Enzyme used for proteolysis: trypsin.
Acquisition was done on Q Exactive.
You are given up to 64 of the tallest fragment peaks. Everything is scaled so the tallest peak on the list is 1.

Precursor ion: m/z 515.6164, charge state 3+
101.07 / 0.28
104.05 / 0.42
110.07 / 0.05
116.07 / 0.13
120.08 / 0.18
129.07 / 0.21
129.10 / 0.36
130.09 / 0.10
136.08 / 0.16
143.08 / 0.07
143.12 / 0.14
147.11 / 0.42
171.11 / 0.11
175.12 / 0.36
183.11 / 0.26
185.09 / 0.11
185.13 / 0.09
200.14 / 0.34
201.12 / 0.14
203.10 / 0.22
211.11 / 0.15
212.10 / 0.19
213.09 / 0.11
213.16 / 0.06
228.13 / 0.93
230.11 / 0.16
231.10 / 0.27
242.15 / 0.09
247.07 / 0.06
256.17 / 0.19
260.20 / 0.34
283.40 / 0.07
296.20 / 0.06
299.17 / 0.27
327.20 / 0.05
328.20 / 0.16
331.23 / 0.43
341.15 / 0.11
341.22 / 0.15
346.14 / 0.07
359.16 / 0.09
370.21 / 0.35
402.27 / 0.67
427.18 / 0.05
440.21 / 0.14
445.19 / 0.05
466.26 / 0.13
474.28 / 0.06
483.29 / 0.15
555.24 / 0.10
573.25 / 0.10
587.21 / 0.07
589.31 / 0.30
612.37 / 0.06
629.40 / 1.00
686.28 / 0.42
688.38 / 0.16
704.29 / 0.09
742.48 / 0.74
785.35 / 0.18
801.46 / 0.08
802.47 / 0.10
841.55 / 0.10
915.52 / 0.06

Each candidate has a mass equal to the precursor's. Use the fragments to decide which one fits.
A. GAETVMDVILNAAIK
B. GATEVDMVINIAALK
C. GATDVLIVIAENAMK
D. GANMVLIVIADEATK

B - GATEVDMVINIAALK. How many b and y ions match? 10 for A, 12 for B, 3 for C and 2 for D.

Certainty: very strong
Interpreted peaks: a(2) (101.07), imm. M (104.05), b(2) (129.07), y(1)-H2O (129.10), y(1)-NH3 (130.09), int. AA (143.08), y(1) (147.11), int. IA (185.13), int. IN-CO (200.14), int. TE-CO (203.10), b(3)-H2O (212.10), int. TE-H2O (213.09), int. VI (213.16), int. IN (228.13), b(3) (230.11), int. TE (231.10), int. DM (247.07), int. IAA (256.17), y(2) (260.20), int. NIA (299.17), int. VIN (327.20), y(3) (331.23), b(4)-H2O (341.15), int. INI (341.22), int. VDM (346.14), b(4) (359.16), int. NIAA (370.21), y(4) (402.27), b(5)-H2O (440.21), int. TEVD (445.19), b(6)-H2O (555.24), b(6) (573.25), y(6)-NH3 (612.37), y(6) (629.40), b(7)-H2O (686.28), b(7) (704.29), y(7) (742.48), b(8)-H2O (785.35), y(8) (841.55)